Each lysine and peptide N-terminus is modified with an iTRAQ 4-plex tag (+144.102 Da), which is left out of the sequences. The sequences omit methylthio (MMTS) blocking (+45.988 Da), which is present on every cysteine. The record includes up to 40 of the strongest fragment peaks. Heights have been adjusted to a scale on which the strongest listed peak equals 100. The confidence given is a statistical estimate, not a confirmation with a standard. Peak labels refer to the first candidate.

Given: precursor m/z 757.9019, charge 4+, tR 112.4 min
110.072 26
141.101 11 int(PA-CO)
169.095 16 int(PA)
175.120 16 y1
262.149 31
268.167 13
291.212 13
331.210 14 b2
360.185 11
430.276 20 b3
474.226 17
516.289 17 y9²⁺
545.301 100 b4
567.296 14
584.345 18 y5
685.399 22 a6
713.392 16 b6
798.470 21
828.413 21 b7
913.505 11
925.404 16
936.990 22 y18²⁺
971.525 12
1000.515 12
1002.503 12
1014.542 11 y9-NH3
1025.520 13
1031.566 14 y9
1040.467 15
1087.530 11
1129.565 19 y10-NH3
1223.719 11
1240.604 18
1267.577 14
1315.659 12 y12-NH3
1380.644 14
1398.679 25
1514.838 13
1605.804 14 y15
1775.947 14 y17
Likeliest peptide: SVVDPADQSLPAVATTSVDAYGRPQALR - fairly confident
Modified residues: only the fixed ones | Calculated monoisotopic mass: 3027.5747 Da | Mass error: +1.2 ppm | Matched intensity: 52% | Bond coverage: 11 of 27 | Species: Acidithiobacillus ferrooxidans | Residues whose order the peaks leave open: S1-V2, P5-A6, Q8-L10, A12-V13, A14-D19, A20-R23, P24-L27

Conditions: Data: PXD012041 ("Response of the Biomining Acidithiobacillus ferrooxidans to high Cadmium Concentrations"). organism=Acidithiobacillus ferrooxidans ATCC 53993. Conditions of this sample: strain: ATCC 53993; material: cells; itraq mix: control (114), adapted to 100 mM CdSO4 (115), 60 min shock in 75 mM CdSO4 (116). Proteolysis: trypsin. The measurements were made on TripleTOF 5600.